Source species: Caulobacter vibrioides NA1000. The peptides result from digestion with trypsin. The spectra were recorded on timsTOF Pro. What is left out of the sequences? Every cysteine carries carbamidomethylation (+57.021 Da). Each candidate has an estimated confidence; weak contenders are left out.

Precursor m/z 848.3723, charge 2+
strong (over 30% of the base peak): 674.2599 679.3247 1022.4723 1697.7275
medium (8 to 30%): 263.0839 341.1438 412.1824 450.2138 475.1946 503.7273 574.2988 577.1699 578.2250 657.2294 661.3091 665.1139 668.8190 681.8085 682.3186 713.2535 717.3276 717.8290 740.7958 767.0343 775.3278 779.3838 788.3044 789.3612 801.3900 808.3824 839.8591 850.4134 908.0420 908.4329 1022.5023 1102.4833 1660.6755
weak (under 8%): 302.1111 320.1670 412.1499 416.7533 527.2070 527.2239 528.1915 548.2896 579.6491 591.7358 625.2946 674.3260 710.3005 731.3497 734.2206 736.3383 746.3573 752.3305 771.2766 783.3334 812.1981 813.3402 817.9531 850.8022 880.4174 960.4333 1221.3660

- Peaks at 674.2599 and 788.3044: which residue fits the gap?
  Taking the difference yields 114.0445, in agreement with asparagine (N), residue mass 114.0429.

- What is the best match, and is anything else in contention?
  1. YREVMGATNPENADE [near certain, 99%]

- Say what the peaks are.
  - y_2, 263.0839
- b_2, 320.1670
- NPE internal, 341.1438
- PENA internal, 412.1824
- PENAD internal, 527.2070
- b_4, 548.2896
- y_6-17, 657.2294
- b_5-18, 661.3091
- y_6, 674.2599
- b_5, 679.3247
- b_12(2+), 681.8085
- b_13(2+), 717.3276
- b_6, 736.3383
- y_7-17, 771.2766
- y_7, 788.3044
- b_7-18, 789.3612
- precursor-17(2+), 839.8591
- b_8, 908.4329
- b_9, 1022.4723
- b_10-17, 1102.4833

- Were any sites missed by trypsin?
  Yes, 1: after R2.

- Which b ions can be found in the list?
  b2, b4, b5, b6, b8, b9, b12 and b13.